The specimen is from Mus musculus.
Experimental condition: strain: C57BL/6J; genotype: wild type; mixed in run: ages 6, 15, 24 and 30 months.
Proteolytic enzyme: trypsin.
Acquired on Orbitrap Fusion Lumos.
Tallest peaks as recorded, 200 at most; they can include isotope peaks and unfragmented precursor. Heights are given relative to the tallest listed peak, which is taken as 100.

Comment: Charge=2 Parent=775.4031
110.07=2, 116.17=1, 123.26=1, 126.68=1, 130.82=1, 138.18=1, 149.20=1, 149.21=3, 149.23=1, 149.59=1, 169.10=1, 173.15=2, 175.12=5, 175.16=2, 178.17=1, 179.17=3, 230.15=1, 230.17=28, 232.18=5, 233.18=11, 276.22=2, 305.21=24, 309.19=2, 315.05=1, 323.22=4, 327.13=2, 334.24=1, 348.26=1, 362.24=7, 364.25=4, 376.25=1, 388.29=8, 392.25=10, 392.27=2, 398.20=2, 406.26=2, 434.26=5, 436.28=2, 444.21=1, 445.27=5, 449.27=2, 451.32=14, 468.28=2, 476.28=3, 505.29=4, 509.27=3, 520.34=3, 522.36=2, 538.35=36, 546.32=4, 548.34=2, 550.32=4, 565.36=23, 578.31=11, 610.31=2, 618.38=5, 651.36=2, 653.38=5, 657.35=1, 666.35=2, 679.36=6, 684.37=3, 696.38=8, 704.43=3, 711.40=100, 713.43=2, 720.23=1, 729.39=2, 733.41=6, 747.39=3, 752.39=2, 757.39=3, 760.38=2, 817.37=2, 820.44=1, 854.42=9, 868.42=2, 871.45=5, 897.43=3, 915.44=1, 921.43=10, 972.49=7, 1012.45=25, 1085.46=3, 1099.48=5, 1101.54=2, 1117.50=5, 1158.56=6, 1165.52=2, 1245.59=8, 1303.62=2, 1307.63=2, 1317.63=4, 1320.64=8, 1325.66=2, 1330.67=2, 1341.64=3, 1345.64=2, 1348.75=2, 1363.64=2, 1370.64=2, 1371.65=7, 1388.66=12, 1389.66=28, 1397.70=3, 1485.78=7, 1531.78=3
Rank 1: [TMTpro]-SGETW[Dioxidation]DSK[TMTpro] (probable, 90%)
Mass error: -0.0 ppm
Bonds covered: 7 of 7
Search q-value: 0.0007
Protein match: Dipeptidyl peptidase 3 (Dpp3, Q99KK7)
Residues: 491-498
Residues whose order the peaks leave open: none
Fragment matches: [(305.21, "cleaved tag"), (364.25, "a1"), (392.25, "b1"), (449.27, "b2"), (451.32, "y1"), (520.34, "y2-H2O"), (538.35, "y2"), (550.32, "a3"), (578.31, "b3"), (651.36, "a4"), (653.38, "y3"), (679.36, "b4"), (854.42, "y4-NH3"), (871.45, "y4"), (897.43, "b5"), (972.49, "y5"), (1012.45, "b6"), (1099.48, "b7"), (1101.54, "y6"), (1158.56, "y7")]